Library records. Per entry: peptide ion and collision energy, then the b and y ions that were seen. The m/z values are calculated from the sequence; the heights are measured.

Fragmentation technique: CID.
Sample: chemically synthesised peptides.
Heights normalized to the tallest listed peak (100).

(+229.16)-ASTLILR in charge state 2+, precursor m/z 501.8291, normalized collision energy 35
715.455 Th / 100.00 [b5]
602.371 Th / 62.99 [b4]
828.539 Th / 42.99 [b6]
175.119 Th / 27.00 [y1]
702.451 Th / 22.00 [y6]
489.287 Th / 10.00 [b3]
301.207 Th / 8.00 [b1]
388.239 Th / 5.00 [b2]
615.419 Th / 5.00 [y5]
288.203 Th / 3.00 [y2]
401.287 Th / 3.00 [y3]
514.371 Th / 3.00 [y4]

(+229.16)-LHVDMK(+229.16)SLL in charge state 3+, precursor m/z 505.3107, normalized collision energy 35
347.708 Th / 100.00 [b4 2+]
591.857 Th / 72.70 [b6 2+]
480.313 Th / 63.63 [b2]
635.373 Th / 36.35 [b7 2+]
468.275 Th / 31.81 [y6 2+]
290.194 Th / 18.17 [b3 2+]
689.476 Th / 18.17 [y4]
413.228 Th / 13.63 [b5 2+]
579.382 Th / 13.63 [b3]
691.915 Th / 13.63 [b8 2+]
820.516 Th / 13.63 [y5]
935.543 Th / 13.63 [y6]
240.660 Th / 9.09 [b2 2+]
245.186 Th / 4.54 [y2]
343.254 Th / 4.54 [b1]
517.810 Th / 4.54 [y7 2+]
694.409 Th / 4.54 [b4]

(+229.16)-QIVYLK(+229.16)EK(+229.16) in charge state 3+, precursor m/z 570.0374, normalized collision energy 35
376.276 Th / 100.00 [y1]
675.942 Th / 79.98 [y7 2+]
619.400 Th / 53.32 [y6 2+]
666.918 Th / 53.32 [b7 2+]
471.313 Th / 46.66 [b2]
358.229 Th / 43.33 [b1]
505.318 Th / 30.00 [y2]
488.334 Th / 26.66 [y4 2+]
431.792 Th / 20.00 [y3 2+]
602.397 Th / 16.66 [b6 2+]
733.445 Th / 13.33 [b4]
862.576 Th / 10.00 [y3]
846.529 Th / 6.67 [b5]
975.660 Th / 3.33 [y4]
1138.724 Th / 3.33 [y5]

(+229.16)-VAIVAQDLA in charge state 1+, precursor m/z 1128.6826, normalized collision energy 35
926.551 Th / 100.00 [b7]
1039.635 Th / 85.99 [b8]
612.428 Th / 60.01 [b4]
513.360 Th / 47.00 [b3]
683.465 Th / 39.99 [b5]
811.524 Th / 39.99 [b6]
400.276 Th / 18.99 [b2]
329.239 Th / 5.00 [b1]
800.451 Th / 1.00 [y8]

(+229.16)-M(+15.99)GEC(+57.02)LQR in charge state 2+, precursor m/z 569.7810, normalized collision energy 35
576.292 Th / 100.00 [y4]
762.356 Th / 85.01 [y6]
964.443 Th / 60.01 [b6]
836.384 Th / 52.98 [b5]
723.300 Th / 43.99 [b4]
175.119 Th / 30.00 [y1]
377.206 Th / 26.00 [b1]
563.270 Th / 22.00 [b3]
705.335 Th / 12.00 [y5]
416.262 Th / 10.00 [y3]
303.178 Th / 8.00 [y2]
381.682 Th / 7.00 [y6 2+]
434.227 Th / 6.00 [b2]
353.171 Th / 1.00 [y5 2+]

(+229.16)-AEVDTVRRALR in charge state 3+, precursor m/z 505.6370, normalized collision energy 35
436.283 Th / 100.00 [y7 2+]
493.796 Th / 79.00 [y8 2+]
644.345 Th / 64.99 [b4]
670.896 Th / 18.01 [b10 2+]
671.442 Th / 14.00 [y5]
430.250 Th / 10.00 [b2]
543.331 Th / 10.00 [y9 2+]
614.354 Th / 4.00 [b9 2+]
175.119 Th / 3.00 [y1]
359.240 Th / 3.00 [y3]
529.318 Th / 3.00 [b3]
578.835 Th / 3.00 [b8 2+]
301.207 Th / 2.00 [b1]
385.759 Th / 2.00 [y6 2+]
515.341 Th / 2.00 [y4]
607.852 Th / 1.00 [y10 2+]

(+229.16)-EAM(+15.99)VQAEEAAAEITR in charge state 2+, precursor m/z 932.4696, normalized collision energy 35
731.405 Th / 100.00 [y7]
1060.527 Th / 85.99 [y10]
860.447 Th / 77.98 [y8]
1188.585 Th / 75.00 [y11]
1287.654 Th / 58.98 [y12]
359.213 Th / 54.98 [b1]
430.250 Th / 54.98 [b2]
804.412 Th / 52.00 [b5]
989.490 Th / 46.00 [y9]
1133.535 Th / 46.00 [b8]
577.285 Th / 37.99 [b3]
1004.492 Th / 37.99 [b7]
1505.726 Th / 37.01 [y14]
389.251 Th / 36.01 [y3]
875.449 Th / 35.01 [b6]
660.367 Th / 33.01 [y6]
1475.689 Th / 33.01 [b12]
676.354 Th / 32.01 [b4]
589.330 Th / 31.01 [y5]
1275.609 Th / 24.00 [b10]
1204.572 Th / 20.00 [b9]
1689.820 Th / 20.00 [b14]
518.293 Th / 18.01 [y4]
1434.689 Th / 18.01 [y13]
1346.646 Th / 17.00 [b11]
1588.773 Th / 9.00 [b13]
594.796 Th / 5.00 [y11 2+]
276.167 Th / 4.00 [y2]
644.331 Th / 4.00 [y12 2+]
753.367 Th / 4.00 [y14 2+]
530.767 Th / 3.00 [y10 2+]
495.249 Th / 2.00 [y9 2+]
717.848 Th / 2.00 [y13 2+]

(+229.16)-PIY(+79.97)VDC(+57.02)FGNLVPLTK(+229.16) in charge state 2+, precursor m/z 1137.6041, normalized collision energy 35
687.460 Th / 100.00 [y4]
1587.748 Th / 73.00 [b11]
897.432 Th / 34.01 [b5]
1377.776 Th / 18.99 [y10]
1488.680 Th / 18.01 [b10]
1057.463 Th / 16.00 [b6]
786.529 Th / 15.00 [y5]
1070.677 Th / 12.00 [y8]
376.276 Th / 10.00 [y1]
1375.595 Th / 9.00 [b9]
477.323 Th / 8.00 [y2]
899.613 Th / 8.00 [y6]
1204.531 Th / 7.00 [b7]
782.405 Th / 6.00 [b4]
1492.803 Th / 6.00 [y11]
683.337 Th / 5.00 [b3]
1013.656 Th / 5.00 [y7]
974.496 Th / 4.00 [y14 2+]
1217.745 Th / 4.00 [y9]
1591.872 Th / 3.00 [y12]
440.307 Th / 2.00 [b2]
590.407 Th / 2.00 [y3]
689.392 Th / 2.00 [y10 2+]
1261.553 Th / 2.00 [b8]
1797.885 Th / 2.00 [b13]
746.905 Th / 1.00 [y11 2+]
917.954 Th / 1.00 [y13 2+]
1898.932 Th / 1.00 [b14]